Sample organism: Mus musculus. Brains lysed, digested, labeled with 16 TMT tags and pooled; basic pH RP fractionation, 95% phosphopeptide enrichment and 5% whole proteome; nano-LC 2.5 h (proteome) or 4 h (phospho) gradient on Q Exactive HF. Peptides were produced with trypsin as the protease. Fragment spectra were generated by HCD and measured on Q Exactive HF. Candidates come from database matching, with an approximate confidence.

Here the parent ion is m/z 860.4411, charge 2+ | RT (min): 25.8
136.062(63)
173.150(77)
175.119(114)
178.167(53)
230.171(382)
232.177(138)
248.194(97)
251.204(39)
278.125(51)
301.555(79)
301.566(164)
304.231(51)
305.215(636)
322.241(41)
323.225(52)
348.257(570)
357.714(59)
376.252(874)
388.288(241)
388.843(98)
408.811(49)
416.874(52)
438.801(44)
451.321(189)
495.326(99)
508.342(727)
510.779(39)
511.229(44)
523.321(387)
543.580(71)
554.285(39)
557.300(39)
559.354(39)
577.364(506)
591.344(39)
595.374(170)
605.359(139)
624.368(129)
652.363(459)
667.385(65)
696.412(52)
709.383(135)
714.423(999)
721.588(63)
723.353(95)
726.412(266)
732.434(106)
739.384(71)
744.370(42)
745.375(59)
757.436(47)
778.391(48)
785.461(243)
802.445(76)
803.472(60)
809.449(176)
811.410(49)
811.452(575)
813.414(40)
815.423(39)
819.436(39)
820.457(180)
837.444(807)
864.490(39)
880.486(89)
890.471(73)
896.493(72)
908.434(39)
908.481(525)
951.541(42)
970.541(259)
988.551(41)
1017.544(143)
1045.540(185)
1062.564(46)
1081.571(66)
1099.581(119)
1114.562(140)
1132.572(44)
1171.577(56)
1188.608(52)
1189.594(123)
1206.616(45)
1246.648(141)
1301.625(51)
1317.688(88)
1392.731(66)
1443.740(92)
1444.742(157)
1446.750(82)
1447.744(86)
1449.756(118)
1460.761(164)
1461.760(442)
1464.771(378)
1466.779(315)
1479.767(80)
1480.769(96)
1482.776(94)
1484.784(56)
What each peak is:
451.321 → y1 +K(tmtpro)
508.342 → y2 +G
376.252 → b1 +(tmtpro)-A
523.321 → b2 +F
652.363 → b3 +E
709.383 → b4 +G
837.444 → b5 +Q
908.481 → b6 +A
1045.540 → b7 +H
577.364 → y3-H3PO4
714.423 → y4-H3PO4
785.461 → y5-H3PO4
970.541 → y7-H3PO4
1099.581 → y8-H3PO4
1246.648 → y9-H3PO4
819.436 → b5-H2O
890.471 → b6-H2O
1114.562 → b8-H3PO4
1171.577 → b9-H3PO4
348.257 → a1
495.326 → a2
624.368 → a3
809.449 → a5
880.486 → a6
1017.544 → a7
811.452 → prec-H3PO4^2+
305.215 → intact tag
Candidate peptides:
1) (tmtpro)-AFEGQAHS(ph)GK(tmtpro) (prob. 99%)
Modifications: a TMTpro tag on the N-terminus, phosphorylation on S8 and a TMTpro tag on K10 | Elemental formula: C60[13C]14H117N16[15N]4O24P | Monoisotopic mass: 1718.8638 Da | Intensity explained: 57% | Measured neutral mass: 1718.868 Da